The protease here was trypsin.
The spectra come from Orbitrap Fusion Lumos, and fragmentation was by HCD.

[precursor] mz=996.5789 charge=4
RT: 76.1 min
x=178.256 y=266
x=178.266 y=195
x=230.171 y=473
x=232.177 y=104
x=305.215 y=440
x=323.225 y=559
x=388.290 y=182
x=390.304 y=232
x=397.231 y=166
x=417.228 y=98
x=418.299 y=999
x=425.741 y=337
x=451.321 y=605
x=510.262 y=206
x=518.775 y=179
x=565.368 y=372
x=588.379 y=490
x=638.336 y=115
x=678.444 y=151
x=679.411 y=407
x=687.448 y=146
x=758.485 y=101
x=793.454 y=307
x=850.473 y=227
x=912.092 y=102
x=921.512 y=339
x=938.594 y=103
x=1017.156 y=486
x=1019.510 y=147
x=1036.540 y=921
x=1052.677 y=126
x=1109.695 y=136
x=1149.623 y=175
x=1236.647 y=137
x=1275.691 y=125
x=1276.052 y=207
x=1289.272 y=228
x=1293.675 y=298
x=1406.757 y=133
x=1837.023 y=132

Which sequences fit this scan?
{"(+304.21)-IFNNGADLSGITEENAPLK(+304.21)LSK(+304.21)AVHK(+304.21)": "90%"}

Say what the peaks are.
intact tag	305.215
a1	390.304
b1	418.299
y1	451.321
b2	565.368
y2	588.379
b3	679.411
y3	687.448
y4	758.485
b4	793.454
b5	850.473
b6	921.512
b7-NH3	1019.510
b7	1036.540
b8	1149.623
b9	1236.647
y15(2+)	1289.272
b10	1293.675
b11	1406.757

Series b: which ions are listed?
b1, b2, b3, b4, b5, b6, b7, b8, b9, b10 and b11.

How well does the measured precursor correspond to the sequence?
The expected m/z is 996.5822, making the error -3.3 ppm.

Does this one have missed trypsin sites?
2 altogether: after K19 and K22.